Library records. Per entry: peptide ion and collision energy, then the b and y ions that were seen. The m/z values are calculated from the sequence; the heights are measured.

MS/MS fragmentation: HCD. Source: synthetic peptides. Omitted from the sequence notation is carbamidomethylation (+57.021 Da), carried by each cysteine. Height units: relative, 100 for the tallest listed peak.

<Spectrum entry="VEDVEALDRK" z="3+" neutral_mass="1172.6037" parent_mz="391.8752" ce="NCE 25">
<m_z>147.113 152.111 209.624 229.118 266.166 301.685 303.214 344.145 366.206 415.740 418.241 443.214 473.254 531.325 537.775 572.256 602.362 643.293 731.405 830.473 945.500</m_z>
<intensity>3 5 1 20 3 7 14 15 12 22 16 2 72 21 100 2 32 2 29 4 1</intensity>
<annotation>"y1" "y2^2+" "y3^2+" "b2" "y4^2+" "y5^2+" "y2" "b3" "y6^2+" "y7^2+" "y3" "b4" "y8^2+" "y4" "y9^2+" "b5" "y5" "b6" "y6" "y7" "y8"</annotation>
</Spectrum>

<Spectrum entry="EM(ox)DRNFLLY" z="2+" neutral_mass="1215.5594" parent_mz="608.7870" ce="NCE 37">
<m_z>182.081 295.165 331.632 405.166 548.213 662.256 809.325 922.409 940.489 1035.493</m_z>
<intensity>70 29 4 12 4 39 100 67 5 9</intensity>
<annotation>"y1" "y2" "b5^2+" "b6^2+" "b4" "b5" "b6" "b7" "y7" "b8"</annotation>
</Spectrum>

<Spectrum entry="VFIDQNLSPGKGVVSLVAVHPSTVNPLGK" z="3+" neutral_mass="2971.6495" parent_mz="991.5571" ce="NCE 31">
<m_z>147.113 204.134 247.144 317.218 360.228 414.271 456.761 475.255 525.291 528.314 574.825 603.314 610.343 627.382 628.835 659.878 678.370 716.420 717.357 727.904 728.430 759.936 771.420 809.470 815.462 827.962 830.441 877.496 887.515 912.515 913.015 917.473 951.562 962.549 980.073 1028.599 1031.078 1049.574 1071.547 1072.115 1128.657 1148.642 1185.679 1219.679 1249.708 1256.663 1280.200 1307.222 1318.748 1355.732 1363.764 1385.269 1454.800 1518.864 1617.932 1825.022 1924.090</m_z>
<intensity>9 35 40 3 7 41 3 7 24 16 3 6 8 3 3 3 5 1 11 2 5 3 8 3 9 3 13 5 6 100 5 10 3 2 3 32 9 29 2 17 5 12 5 16 2 2 18 6 9 5 2 2 3 6 4 2 3</intensity>
<annotation>"y1" "y2" "b2" "y3" "b3" "y4" "y9^2+" "b4" "y10^2+" "y5" "y11^2+" "b5" "y12^2+" "y6" "b12^2+" "y13^2+" "b13^2+" "y14^2+" "b6" "b14^2+" "y7" "y15^2+" "b15^2+" "y16^2+" "y8" "b16^2+" "b7" "b17^2+" "y18^2+" "y9" "b18^2+" "b8" "y19^2+" "b19^2+" "y20^2+" "y21^2+" "b20^2+" "y10" "b10" "y22^2+" "y23^2+" "y11" "y24^2+" "y12" "y25^2+" "b12" "b25^2+" "y26^2+" "y13" "b13" "y27^2+" "b27^2+" "b14" "y15" "y16" "b18" "b19"</annotation>
</Spectrum>

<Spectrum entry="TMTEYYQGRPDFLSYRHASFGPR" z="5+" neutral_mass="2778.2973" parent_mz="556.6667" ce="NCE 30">
<m_z>233.095 329.193 386.198 476.262 545.781 563.294 589.297 602.645 621.652 645.839 664.338 718.692 719.373 773.047 816.061 825.413 849.744</m_z>
<intensity>14 4 2 5 3 2 23 2 32 4 37 50 44 100 19 5 3</intensity>
<annotation>"b2" "y3" "y7^2+" "y4" "y9^2+" "y5" "y10^2+" "y15^3+" "y16^3+" "y11^2+" "y17^3+" "y18^3+" "y12^2+" "y19^3+" "y20^3+" "y14^2+" "y21^3+"</annotation>
</Spectrum>

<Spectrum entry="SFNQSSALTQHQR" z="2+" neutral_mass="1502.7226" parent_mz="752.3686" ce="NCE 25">
<m_z>175.119 235.108 303.178 349.151 440.236 477.209 564.241 568.295 578.297 635.318 669.343 708.853 722.310 782.427 835.394 853.464 936.442 940.496 1027.528 1064.501 1155.587 1201.560 1269.629 1329.618</m_z>
<intensity>15 13 26 9 31 17 19 27 14 100 51 10 4 41 10 32 5 53 66 3 14 12 4 5</intensity>
<annotation>"y1" "b2" "y2" "b3" "y3" "b4" "b5" "y4" "y10^2+" "y11^2+" "y5" "y12^2+" "b7" "y6" "b8" "y7" "b9" "y8" "y9" "b10" "y10" "b11" "y11" "b12"</annotation>
</Spectrum>

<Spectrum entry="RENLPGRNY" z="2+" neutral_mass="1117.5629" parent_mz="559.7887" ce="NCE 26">
<m_z>296.124 412.230 469.252 513.278 606.299 833.426 962.469</m_z>
<intensity>16 100 82 79 19 26 30</intensity>
<annotation>"y2" "b7^2+" "b8^2+" "b4" "y5" "y7" "y8"</annotation>
</Spectrum>

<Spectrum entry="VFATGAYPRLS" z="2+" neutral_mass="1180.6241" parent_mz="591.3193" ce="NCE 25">
<m_z>106.050 247.144 318.179 318.181 375.235 382.208 419.229 432.732 468.251 472.288 476.250 482.256 538.798 541.785 547.287 635.351 706.388 710.351 763.410 864.457 935.495 963.505 1082.563</m_z>
<intensity>1 61 25 25 1 1 11 5 5 31 3 1 1 5 6 27 18 4 66 65 100 1 8</intensity>
<annotation>"y1" "b2" "y5^2+" "b3" "y3" "y7^2+" "b4" "y8^2+" "y9^2+" "y4" "b5" "b9^2+" "b10^2+" "y10^2+" "b6" "y5" "y6" "b7" "y7" "y8" "y9" "b9" "y10"</annotation>
</Spectrum>

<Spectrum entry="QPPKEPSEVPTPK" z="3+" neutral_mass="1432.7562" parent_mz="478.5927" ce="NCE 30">
<m_z>147.113 221.637 244.166 271.171 345.213 427.735 442.266 541.334 545.282 556.303 604.830 653.356 670.377 757.409 854.462 983.504</m_z>
<intensity>10 32 100 4 10 35 81 30 13 6 32 5 22 24 39 10</intensity>
<annotation>"y1" "y4^2+" "y2" "y5^2+" "y3" "y8^2+" "y4" "y5" "b10^2+" "y10^2+" "y11^2+" "y12^2+" "y6" "y7" "y8" "y9"</annotation>
</Spectrum>

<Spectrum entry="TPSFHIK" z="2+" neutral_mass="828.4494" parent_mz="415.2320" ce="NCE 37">
<m_z>147.113 199.108 260.197 272.666 286.140 316.182 364.708 397.256 433.208 544.324 570.267 631.356 728.409</m_z>
<intensity>54 22 32 1 7 1 33 50 2 26 2 100 15</intensity>
<annotation>"y1" "b2" "y2" "y4^2+" "b3" "y5^2+" "y6^2+" "y3" "b4" "y4" "b5" "y5" "y6"</annotation>
</Spectrum>

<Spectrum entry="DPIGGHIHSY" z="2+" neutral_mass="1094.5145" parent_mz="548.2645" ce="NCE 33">
<m_z>182.081 213.087 269.113 326.171 383.193 385.683 406.172 414.212 440.214 442.225 457.728 490.751 519.256 577.273 656.315 690.357 713.337 770.358 827.416 883.442 980.495</m_z>
<intensity>10 48 19 12 6 5 42 7 3 8 5 31 9 7 8 8 13 100 6 33 1</intensity>
<annotation>"y1" "b2" "y2" "b3" "b4" "y7^2+" "y3" "b8^2+" "b5" "y8^2+" "b9^2+" "y9^2+" "y4" "b6" "y5" "b7" "y6" "y7" "b8" "y8" "y9"</annotation>
</Spectrum>

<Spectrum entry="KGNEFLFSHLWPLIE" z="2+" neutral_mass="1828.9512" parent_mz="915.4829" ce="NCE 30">
<m_z>148.060 186.124 261.145 300.167 374.229 429.209 471.281 530.764 576.278 587.306 657.361 680.346 689.362 728.872 785.414 836.430 841.956 907.504 923.462 994.536 1060.521 1141.604 1173.605 1254.688 1359.684 1401.757</m_z>
<intensity>3 1 25 2 3 4 100 21 4 34 26 45 8 53 58 7 32 3 6 6 12 3 32 3 58 2</intensity>
<annotation>"y1" "b2" "y2" "b3" "y3" "b4" "y4" "b9^2+" "b5" "b10^2+" "y5" "b11^2+" "b6" "b12^2+" "b13^2+" "b7" "b14^2+" "y7" "b8" "y8" "b9" "y9" "b10" "y10" "b11" "y11"</annotation>
</Spectrum>

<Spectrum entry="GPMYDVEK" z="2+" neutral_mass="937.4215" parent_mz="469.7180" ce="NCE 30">
<m_z>147.113 155.081 276.155 286.122 375.224 392.681 441.207 490.251 564.212 653.314 784.355 881.407</m_z>
<intensity>16 61 20 7 22 1 47 24 2 86 100 1</intensity>
<annotation>"y1" "b2" "y2" "b3" "y3" "y6^2+" "y7^2+" "y4" "b5" "y5" "y6" "y7"</annotation>
</Spectrum>